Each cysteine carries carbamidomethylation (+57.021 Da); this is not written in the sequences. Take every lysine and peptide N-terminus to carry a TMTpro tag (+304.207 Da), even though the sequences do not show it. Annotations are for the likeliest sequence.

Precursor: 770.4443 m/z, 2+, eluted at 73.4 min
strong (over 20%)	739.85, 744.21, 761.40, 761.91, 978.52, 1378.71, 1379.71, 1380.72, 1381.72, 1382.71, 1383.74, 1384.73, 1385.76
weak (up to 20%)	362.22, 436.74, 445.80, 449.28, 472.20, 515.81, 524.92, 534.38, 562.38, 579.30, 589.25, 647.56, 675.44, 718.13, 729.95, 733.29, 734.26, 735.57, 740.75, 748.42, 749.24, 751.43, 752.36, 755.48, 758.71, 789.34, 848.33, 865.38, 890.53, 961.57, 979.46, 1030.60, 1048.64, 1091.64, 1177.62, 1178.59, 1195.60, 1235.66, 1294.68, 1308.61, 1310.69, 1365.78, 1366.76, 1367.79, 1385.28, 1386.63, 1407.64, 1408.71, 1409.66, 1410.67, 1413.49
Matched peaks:
579.30: y_5
751.43: y_7 +TA
865.38: y_8 +N
978.52: y_9 +I
1091.64: y_10 +I
1178.59: y_11 +S
362.22: b_1 +G
449.28: b_2 +S
562.38: b_3 +I
675.44: b_4 +I
789.34: b_5 +N
890.53: b_6 +T
961.57: b_7 +A
1048.64: b_8 +S
1195.60: b_9 +F
1294.68: b_10 +V
1365.78: b_11 +A
1030.60: b_8-H2O
1177.62: b_9-H2O
534.38: a_3
647.56: a_4
761.40: prec-H2O++
979.46: y_9 isotope
1366.76: b_11 isotope
Hits:
  GSIINTASFVAR (confident, 99%)
Mods: only the fixed ones
Theoretical neutral mass: 1538.8741 Da
Precursor error: -0.1 ppm
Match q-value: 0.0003
Observed mass: 1538.874 Da

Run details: Species sampled: Streptomyces formicae. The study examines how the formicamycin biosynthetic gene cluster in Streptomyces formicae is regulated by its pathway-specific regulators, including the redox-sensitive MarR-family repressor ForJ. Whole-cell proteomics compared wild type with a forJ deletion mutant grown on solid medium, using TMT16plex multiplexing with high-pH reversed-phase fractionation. Recorded for this sample: material: whole-cell biomass; medium: SFM agar; time: 5 days growth. The peptides result from digestion with trypsin. Acquired on Orbitrap Eclipse with CID. Expect fragment mass errors of up to 0.5 m/z.